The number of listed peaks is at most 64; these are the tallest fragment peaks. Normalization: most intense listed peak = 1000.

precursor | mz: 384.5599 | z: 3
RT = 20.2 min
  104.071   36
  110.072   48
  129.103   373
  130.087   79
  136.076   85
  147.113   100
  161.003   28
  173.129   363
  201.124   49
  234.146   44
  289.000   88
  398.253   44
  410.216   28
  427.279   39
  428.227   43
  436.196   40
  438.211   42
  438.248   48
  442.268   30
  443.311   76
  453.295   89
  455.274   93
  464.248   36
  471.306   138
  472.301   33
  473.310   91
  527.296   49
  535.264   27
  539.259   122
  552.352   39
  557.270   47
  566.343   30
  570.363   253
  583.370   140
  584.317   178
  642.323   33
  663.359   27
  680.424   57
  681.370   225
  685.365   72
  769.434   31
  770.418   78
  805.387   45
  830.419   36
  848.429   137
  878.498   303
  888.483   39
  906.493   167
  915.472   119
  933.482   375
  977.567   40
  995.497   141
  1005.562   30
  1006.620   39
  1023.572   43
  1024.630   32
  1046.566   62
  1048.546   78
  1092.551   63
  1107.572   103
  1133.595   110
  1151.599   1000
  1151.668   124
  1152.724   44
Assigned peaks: y1 = 147.113, y5 = 527.296, y6 = 584.317, y7 = 681.370, b4 = 471.306, b8 = 769.434, b9 = 906.493, b10 = 1005.562, y1-H2O = 129.103, y1-NH3 = 130.087, y7-H2O = 663.359, b4-H2O = 453.295, b9-H2O = 888.483, a4 = 443.311, a9 = 878.498, a10 = 977.567, precursor = 1151.668, internal PGSGH = 436.196, internal PGSGHV = 535.264, imm. H = 110.072
Potential peptides: {"RVKSPGSGHVK": "99%"}
Mods: none
Mass error: +0.7 ppm
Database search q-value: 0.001
Protein match: Tripartite motif-containing protein 2 (TRIM2, Q9C040)
Neutral mass: 1150.658 Da
Likely interfering peptide: RLQGKPPTKK, 3+, precursor 384.91. Ions: b3 = 398.253, b4 = 455.274, y4 = 473.310, y5 = 570.363, b5 = 583.370, b6 = 680.424, b9 = 1006.620

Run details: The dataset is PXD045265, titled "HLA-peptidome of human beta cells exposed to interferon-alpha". Sample source (organism): Homo sapiens. Conditions of this sample: strain: ECN90 beta-cell line; material: pancreatic beta cells; treatment: interferon-alpha; fraction: odd HPLC fractions pool. Protease treatment was omitted before the peptides were measured. These spectra were measured on Q Exactive HF.